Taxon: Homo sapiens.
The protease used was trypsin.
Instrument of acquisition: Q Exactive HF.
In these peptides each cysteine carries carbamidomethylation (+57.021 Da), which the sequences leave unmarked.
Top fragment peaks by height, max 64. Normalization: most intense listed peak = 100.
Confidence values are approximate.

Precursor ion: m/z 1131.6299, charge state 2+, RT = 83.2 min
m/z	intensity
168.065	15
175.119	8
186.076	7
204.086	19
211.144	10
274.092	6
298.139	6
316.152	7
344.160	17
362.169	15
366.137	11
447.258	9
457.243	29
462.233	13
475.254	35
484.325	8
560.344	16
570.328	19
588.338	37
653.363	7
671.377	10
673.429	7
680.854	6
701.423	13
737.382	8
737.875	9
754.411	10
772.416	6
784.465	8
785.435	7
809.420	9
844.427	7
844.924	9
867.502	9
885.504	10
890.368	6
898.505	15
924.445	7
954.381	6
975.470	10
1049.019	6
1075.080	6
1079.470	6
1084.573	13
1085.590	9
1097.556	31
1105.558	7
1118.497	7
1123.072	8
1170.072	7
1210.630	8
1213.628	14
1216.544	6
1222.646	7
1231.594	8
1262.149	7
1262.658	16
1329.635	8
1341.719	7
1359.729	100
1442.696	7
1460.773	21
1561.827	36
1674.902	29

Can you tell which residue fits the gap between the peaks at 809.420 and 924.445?
Between the peaks lies a gap of 115.025, matching aspartate (D), for which the residue mass is 115.027.

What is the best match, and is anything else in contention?
LPYTIITTPPLKDFSLWEK
Confidence: 99%
Competing matches: n/a

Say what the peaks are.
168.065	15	n/a
175.119	8	n/a
186.076	7	n/a
204.086	19	n/a
211.144	10	b2
274.092	6	n/a
298.139	6	n/a
316.152	7	n/a
344.160	17	PYT-H2O internal
362.169	15	PYT internal
366.137	11	n/a
447.258	9	a4
457.243	29	b4-H2O
462.233	13	y3
475.254	35	b4
484.325	8	n/a
560.344	16	a5
570.328	19	b5-H2O
588.338	37	b5
653.363	7	n/a
671.377	10	n/a
673.429	7	a6
680.854	6	n/a
701.423	13	b6
737.382	8	n/a
737.875	9	n/a
754.411	10	n/a
772.416	6	y13-H2O 2+
784.465	8	b7-H2O
785.435	7	n/a
809.420	9	y6
844.427	7	n/a
844.924	9	n/a
867.502	9	n/a
885.504	10	b8-H2O
890.368	6	n/a
898.505	15	n/a
924.445	7	y7
954.381	6	n/a
975.470	10	n/a
1049.019	6	n/a
1075.080	6	y18 2+
1079.470	6	n/a
1084.573	13	n/a
1085.590	9	n/a
1097.556	31	n/a
1105.558	7	n/a
1118.497	7	n/a
1123.072	8	n/a
1170.072	7	n/a
1210.630	8	n/a
1213.628	14	n/a
1216.544	6	n/a
1222.646	7	n/a
1231.594	8	n/a
1262.149	7	n/a
1262.658	16	n/a
1329.635	8	n/a
1341.719	7	y11-H2O
1359.729	100	y11
1442.696	7	n/a
1460.773	21	y12
1561.827	36	y13
1674.902	29	y14